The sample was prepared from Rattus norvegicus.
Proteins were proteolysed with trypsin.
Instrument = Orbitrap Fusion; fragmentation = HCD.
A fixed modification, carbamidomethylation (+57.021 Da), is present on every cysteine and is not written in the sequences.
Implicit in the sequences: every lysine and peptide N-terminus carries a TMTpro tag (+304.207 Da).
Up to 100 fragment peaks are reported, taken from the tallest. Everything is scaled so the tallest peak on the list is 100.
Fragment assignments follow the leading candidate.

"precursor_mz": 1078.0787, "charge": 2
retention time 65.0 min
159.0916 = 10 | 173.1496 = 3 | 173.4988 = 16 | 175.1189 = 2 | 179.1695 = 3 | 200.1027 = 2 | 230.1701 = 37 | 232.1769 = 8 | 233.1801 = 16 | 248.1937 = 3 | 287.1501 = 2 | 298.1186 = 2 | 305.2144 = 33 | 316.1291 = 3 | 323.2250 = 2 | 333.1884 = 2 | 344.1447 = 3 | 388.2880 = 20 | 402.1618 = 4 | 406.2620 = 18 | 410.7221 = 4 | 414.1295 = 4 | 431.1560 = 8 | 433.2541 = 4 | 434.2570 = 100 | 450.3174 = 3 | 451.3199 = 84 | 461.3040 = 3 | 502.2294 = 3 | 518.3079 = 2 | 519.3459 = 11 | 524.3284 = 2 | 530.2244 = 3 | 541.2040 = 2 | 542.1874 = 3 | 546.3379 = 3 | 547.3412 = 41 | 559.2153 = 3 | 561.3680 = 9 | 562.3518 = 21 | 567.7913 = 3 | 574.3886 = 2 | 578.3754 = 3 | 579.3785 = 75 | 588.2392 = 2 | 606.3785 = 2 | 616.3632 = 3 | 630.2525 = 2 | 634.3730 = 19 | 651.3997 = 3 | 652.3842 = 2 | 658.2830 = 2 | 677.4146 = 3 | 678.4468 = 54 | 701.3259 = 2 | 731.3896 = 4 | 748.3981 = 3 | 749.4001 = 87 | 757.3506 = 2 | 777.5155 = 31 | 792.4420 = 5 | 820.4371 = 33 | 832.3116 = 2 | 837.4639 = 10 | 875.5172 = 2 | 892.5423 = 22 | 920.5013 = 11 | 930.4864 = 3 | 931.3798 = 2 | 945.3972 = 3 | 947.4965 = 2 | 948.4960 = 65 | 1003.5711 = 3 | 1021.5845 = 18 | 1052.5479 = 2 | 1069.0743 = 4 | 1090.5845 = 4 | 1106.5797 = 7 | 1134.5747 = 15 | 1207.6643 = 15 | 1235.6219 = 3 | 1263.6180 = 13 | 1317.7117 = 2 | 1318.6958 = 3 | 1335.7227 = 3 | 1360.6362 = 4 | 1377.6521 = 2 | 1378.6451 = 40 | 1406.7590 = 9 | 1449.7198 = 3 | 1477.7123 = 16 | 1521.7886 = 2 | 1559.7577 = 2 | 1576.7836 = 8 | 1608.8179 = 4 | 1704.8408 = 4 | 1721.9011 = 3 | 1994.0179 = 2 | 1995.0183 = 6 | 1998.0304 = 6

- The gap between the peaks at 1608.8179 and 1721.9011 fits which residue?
  Gap 113.0832: leucine or isoleucine (L/I), residue mass 113.0841.

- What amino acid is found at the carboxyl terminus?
  Lysine (K).

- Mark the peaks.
  159.0916 [immonium W], 200.1027 [int(AQ)], 298.1186 [int(WE-H2O)], 305.2144 [intact tag], 316.1291 [int(WE)], 344.1447 [int(EDV)], 402.1618 [int(SDAQ)], 406.2620 [a1], 431.1560 [int(WED)], 434.2570 [b1], 451.3199 [y1], 519.3459 [a2], 530.2244 [int(WEDV)], 547.3412 [b2], 559.2153 [int(QWED)], 561.3680 [y2-H2O], 562.3518 [y2-NH3], 579.3785 [y2], 606.3785 [a3], 616.3632 [b3-H2O], 634.3730 [b3], 678.4468 [y3], 731.3896 [b4-H2O], 749.4001 [b4], 777.5155 [y4], 792.4420 [a5], 820.4371 [b5], 875.5172 [y5-NH3], 892.5423 [y5], 920.5013 [a6], 930.4864 [b6-H2O], 948.4960 [b6], 1003.5711 [y6-H2O], 1021.5845 [y6], 1069.0743 [precursor-H2O(2+)], 1106.5797 [a7], 1134.5747 [b7], 1207.6643 [y7], 1235.6219 [a8], 1263.6180 [b8], 1317.7117 [y8-H2O], 1318.6958 [y8-NH3], 1335.7227 [y8], 1360.6362 [b9-H2O], 1378.6451 [b9], 1406.7590 [y9], 1449.7198 [a10], 1477.7123 [b10], 1521.7886 [y10], 1559.7577 [b11-NH3], 1576.7836 [b11], 1608.8179 [y11], 1704.8408 [b12], 1721.9011 [y12]

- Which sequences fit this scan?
  EISDAQWEDVVQK (confidence 0.99)

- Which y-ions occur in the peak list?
  y1, y2, y3, y4, y5, y6, y7, y8, y9, y10, y11 and y12.